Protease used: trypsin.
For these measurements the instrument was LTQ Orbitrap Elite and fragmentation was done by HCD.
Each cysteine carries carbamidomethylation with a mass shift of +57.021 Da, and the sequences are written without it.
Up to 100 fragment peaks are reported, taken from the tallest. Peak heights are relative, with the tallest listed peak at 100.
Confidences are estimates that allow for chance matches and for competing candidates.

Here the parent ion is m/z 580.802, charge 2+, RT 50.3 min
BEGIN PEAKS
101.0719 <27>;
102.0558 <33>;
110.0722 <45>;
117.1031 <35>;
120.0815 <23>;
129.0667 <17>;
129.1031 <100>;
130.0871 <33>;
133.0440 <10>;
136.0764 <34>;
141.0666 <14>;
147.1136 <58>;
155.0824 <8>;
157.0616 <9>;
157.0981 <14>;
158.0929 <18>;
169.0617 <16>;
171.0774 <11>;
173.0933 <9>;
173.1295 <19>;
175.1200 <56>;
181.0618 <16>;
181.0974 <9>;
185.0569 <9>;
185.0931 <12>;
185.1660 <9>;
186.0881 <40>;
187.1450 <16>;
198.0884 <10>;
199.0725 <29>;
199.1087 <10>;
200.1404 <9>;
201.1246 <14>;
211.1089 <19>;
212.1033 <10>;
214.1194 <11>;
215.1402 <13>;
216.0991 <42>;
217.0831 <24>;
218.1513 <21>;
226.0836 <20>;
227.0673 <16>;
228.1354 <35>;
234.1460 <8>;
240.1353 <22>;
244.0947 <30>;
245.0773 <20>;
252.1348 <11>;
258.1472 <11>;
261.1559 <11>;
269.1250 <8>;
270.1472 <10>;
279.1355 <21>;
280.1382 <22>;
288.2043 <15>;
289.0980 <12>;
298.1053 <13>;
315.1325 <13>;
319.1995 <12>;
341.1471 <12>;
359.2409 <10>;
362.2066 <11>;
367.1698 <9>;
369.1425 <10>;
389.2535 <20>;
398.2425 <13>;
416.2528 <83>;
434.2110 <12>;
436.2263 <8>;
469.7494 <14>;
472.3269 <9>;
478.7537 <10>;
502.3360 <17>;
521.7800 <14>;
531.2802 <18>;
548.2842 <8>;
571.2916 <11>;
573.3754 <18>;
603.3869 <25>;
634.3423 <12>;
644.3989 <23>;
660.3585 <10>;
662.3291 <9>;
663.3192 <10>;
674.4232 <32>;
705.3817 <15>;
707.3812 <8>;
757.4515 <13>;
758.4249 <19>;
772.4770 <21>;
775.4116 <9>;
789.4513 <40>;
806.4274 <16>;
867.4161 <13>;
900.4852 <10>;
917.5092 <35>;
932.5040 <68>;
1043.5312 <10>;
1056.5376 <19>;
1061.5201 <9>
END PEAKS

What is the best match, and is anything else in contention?
NEQDATLTLR 0.99

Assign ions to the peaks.
175.1200 (y1), 288.2043 (y2), 389.2535 (y3), 502.3360 (y4), 603.3869 (y5), 674.4232 (y6), 789.4513 (y7), 917.5092 (y8), 244.0947 (b2), 158.0929 (y1-17), 900.4852 (y8-17), 226.0836 (b2-18), 227.0673 (b2-17), 216.0991 (a2), 101.0719 (imm. Q), 102.0558 (imm. E)
Likely interfering peptide: ANEAINWTNK (2+, m/z 580.79): 147.1136 (y1), 186.0881 (b2), 261.1559 (y2), 315.1325 (b3), 362.2066 (y3), 548.2842 (y4), 662.3291 (y5), 775.4116 (y6)